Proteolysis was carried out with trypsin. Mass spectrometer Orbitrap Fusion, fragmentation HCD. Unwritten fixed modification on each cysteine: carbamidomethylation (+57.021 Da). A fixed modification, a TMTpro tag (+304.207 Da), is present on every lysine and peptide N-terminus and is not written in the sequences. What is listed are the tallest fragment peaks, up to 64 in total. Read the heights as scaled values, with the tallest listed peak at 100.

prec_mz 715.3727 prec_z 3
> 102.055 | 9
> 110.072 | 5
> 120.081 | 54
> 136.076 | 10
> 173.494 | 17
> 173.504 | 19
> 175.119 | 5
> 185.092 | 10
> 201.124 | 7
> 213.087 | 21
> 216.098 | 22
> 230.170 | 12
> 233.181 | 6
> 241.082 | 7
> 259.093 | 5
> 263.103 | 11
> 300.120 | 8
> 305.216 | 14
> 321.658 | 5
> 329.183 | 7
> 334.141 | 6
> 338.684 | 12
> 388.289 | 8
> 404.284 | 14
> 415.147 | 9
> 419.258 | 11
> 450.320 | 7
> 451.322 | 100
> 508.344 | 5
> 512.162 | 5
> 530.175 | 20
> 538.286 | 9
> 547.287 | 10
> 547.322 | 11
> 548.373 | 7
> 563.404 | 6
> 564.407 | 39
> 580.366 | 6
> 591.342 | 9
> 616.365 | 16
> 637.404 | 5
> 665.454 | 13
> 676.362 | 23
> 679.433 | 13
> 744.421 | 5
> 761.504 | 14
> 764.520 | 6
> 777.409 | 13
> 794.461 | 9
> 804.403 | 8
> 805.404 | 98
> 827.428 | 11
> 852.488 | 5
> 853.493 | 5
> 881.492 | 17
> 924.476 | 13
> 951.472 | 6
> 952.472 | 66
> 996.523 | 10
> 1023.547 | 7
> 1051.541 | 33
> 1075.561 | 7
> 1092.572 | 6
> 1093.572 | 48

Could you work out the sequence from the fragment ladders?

The precursor sits at m/z 715.3727 with charge 3+, so the neutral mass is 2143.096 Da.

y ladder from the C-terminus, baseline water + proton = 19.018:
y1 451.322: +432.304 = K(+304.21)
y2 564.407: +113.085 = L/I
y3 679.433: +115.026 = D
y4 794.461: +115.028 = D
y5 881.492: +87.031 = S
y6 996.523: +115.031 = D
y7 1093.572: +97.049 = P
Whole peptide (MH+) minus the last y ion: 1050.53 = a gap (residues unknown)

Beginning at a proton (1.007), read the b ions from the N-terminus:
b1 419.258: +418.251 = N with the terminal +304.21
b2 547.322: +128.064 = Q
b3 676.362: +129.040 = E
b4 805.404: +129.042 = E
b5 952.472: +147.068 = F
b6 1051.541: +99.069 = V

NQEEFVPDSDDIK is the matched peptide, and its calculated mass is 2143.093 Da. The steps do not tell L from I, so the letters chosen there are not shown by the ladders.

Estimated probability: 99%
Peak identities:
451.322  y1
564.407  y2
679.433  y3
794.461  y4
881.492  y5
996.523  y6
1093.572  y7
547.287  y7^2+
419.258  b1
547.322  b2
676.362  b3
805.404  b4
952.472  b5
1051.541  b6
1075.561  y7-H2O
538.286  y7-H2O^2+
777.409  a4
924.476  a5
1023.547  a6
185.092  internal PD-CO
213.087  internal PD
241.082  internal EE-H2O
259.093  internal EE
300.120  internal PDS
415.147  internal PDSD
530.175  internal PDSDD
102.055  imm E
120.081  imm F
305.216  cleaved tag